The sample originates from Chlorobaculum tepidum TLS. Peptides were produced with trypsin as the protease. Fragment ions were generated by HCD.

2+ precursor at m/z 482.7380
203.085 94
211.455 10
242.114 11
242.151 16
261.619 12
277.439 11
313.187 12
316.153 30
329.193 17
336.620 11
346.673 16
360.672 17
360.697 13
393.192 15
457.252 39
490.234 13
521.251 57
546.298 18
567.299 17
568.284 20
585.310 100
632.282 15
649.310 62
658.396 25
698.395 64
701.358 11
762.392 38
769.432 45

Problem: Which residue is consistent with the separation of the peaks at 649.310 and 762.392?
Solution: The residue mass of leucine or isoleucine (L/I) is 113.084, which matches the gap of 113.082.

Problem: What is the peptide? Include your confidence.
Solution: MAIQQAM(ox)R
Confidence: very high, 99%

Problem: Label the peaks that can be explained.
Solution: y3+ 393.192 | y4+ 521.251 | y5+ 649.310 | y6+ 762.392 | b2+ 203.085 | y3-CH4SO+ 329.193 | y4-CH4SO+ 457.252 | y5-CH4SO+ 585.310 | y5-NH3+ 632.282 | y6-CH4SO+ 698.395 | y7-CH4SO+ 769.432 | int. AIQ 313.187

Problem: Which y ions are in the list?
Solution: y3, y4, y5 and y6.

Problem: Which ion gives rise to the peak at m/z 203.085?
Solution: m/z 203.085 is labelled b2+, which refers to the first 2 residues (MA), charge 1+.

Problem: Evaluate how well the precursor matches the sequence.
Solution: Against the calculated m/z of 482.7388, the error is -1.6 ppm.

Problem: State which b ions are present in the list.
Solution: b2.